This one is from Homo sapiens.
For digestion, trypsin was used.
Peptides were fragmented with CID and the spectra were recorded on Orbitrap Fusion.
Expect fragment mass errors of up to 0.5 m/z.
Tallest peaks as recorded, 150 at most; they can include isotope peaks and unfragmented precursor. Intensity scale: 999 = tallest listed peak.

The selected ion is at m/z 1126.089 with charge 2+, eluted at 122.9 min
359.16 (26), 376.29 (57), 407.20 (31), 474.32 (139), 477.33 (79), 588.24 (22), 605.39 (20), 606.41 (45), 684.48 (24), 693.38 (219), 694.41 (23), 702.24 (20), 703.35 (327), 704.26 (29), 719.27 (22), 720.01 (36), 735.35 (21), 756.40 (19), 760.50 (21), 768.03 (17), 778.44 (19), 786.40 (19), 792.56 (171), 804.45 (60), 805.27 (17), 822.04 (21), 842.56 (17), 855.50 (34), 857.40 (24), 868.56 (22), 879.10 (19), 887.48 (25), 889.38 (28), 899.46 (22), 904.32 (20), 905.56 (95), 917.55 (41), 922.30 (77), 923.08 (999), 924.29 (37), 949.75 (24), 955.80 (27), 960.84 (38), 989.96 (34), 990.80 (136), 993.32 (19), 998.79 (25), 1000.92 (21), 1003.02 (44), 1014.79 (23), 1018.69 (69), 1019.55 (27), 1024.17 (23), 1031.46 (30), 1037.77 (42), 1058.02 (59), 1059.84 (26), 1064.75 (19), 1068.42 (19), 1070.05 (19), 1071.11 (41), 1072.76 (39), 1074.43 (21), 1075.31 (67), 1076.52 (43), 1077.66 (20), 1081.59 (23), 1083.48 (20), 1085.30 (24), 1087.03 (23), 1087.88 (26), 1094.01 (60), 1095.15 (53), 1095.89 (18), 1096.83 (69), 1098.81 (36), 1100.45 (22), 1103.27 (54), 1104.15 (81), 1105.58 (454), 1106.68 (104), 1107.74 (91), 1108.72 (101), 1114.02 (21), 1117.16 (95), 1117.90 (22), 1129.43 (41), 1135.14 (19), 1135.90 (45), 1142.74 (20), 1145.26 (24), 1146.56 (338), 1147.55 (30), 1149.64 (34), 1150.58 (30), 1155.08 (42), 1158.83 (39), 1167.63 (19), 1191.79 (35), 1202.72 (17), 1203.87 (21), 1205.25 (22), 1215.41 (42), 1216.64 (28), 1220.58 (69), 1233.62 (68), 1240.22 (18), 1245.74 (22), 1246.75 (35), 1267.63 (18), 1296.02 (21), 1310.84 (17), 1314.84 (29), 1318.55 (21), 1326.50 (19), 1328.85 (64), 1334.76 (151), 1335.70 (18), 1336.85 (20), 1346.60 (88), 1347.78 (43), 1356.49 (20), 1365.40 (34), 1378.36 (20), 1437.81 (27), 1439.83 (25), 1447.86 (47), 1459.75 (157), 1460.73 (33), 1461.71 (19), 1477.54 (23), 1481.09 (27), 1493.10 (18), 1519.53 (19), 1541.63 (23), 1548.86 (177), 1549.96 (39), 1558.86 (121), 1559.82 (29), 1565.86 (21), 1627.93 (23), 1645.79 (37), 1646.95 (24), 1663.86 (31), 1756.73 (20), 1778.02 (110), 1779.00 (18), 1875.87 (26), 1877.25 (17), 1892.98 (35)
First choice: [TMT6plex]-EDNDTINDSLIVSETK[TMT6plex]
P(correct): 99%
PTMs: a TMT 6/10/11-plex tag on the N-terminus and a TMT 6/10/11-plex tag on K16; Calculated mass: 2250.1633 Da; Matched intensity: 47%; Bonds covered: 15 of 15; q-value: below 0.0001; Protein match: Telomere-associated protein RIF1 (RIF1, Q5UIP0); Residues: 1802-1817; Protein's organism: Homo sapiens; Measured neutral mass: 2250.163 Da; Order taken from the database: none
Marked peaks:
  376.29 y1
  477.33 y2
  606.41 y3
  693.38 y4
  792.56 y5
  905.56 y6
  1018.69 y7
  1105.58 y8
  1334.76 y10
  1447.86 y11
  1548.86 y12
  1663.86 y13
  1778.02 y14
  1892.98 y15
  359.16 b1
  474.32 b2
  588.24 b3
  703.35 b4
  804.45 b5
  917.55 b6
  1031.46 b7
  1146.56 b8
  1233.62 b9
  1346.60 b10
  1459.75 b11
  1558.86 b12
  1645.79 b13
  1202.72 y9-H2O
  786.40 b5-H2O
  899.46 b6-H2O
  1129.43 b8-NH3
  1627.93 b13-H2O
  1117.16 precursor-H2O 2+
  694.41 y4 iso1
  704.26 b4 iso1
  805.27 b5 iso1
  1019.55 y7 iso1
  1106.68 y8 iso1
  1147.55 b8 iso1
  1335.70 y10 iso1
  1347.78 b10 iso1
  1460.73 b11 iso1
  1549.96 y12 iso1
  1559.82 b12 iso1
  1779.00 y14 iso1